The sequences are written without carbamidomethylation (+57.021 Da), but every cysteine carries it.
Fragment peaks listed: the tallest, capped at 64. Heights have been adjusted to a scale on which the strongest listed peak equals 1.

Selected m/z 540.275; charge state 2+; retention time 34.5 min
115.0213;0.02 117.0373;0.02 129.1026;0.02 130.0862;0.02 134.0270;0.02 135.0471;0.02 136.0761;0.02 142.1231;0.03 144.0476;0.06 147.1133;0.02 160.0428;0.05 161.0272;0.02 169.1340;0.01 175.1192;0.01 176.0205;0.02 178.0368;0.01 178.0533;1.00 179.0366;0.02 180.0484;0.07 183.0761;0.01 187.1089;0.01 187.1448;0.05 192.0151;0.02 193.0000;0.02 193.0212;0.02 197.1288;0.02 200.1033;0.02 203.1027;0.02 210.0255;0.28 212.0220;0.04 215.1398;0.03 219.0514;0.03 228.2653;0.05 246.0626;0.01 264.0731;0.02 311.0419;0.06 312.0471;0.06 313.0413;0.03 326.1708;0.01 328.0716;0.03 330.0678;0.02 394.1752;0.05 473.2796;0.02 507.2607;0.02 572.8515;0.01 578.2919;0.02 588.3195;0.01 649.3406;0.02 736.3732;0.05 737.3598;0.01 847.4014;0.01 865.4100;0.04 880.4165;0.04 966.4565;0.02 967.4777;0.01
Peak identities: [(129.10, "y1-H2O+"), (130.09, "y1-NH3+"), (147.11, "y1+"), (187.14, "a2+"), (197.13, "b2-H2O+"), (215.14, "b2+"), (326.17, "b3-H2O+"), (394.18, "y3+"), (507.26, "y4+"), (578.29, "y5+"), (649.34, "y6+"), (736.37, "y7+"), (847.40, "y8-H2O+"), (865.41, "y8+"), (966.46, "y9+")]
Ranking:
* LTESAALCSK 90%
PTMs: only the fixed ones
Formula: C44H78N12O17S
Monoisotopic mass: 1078.5329 Da
Matched intensity: 15%
Backbone bonds with an ion: 8 of 9
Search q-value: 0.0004
Observed mass: 1078.535 Da
Stretches of unproven order: C8-S9

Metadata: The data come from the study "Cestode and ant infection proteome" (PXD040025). Sample species: Temnothorax nylanderi. Proteins were proteolysed with trypsin. MS instrument: Q Exactive HF | fragmentation: HCD.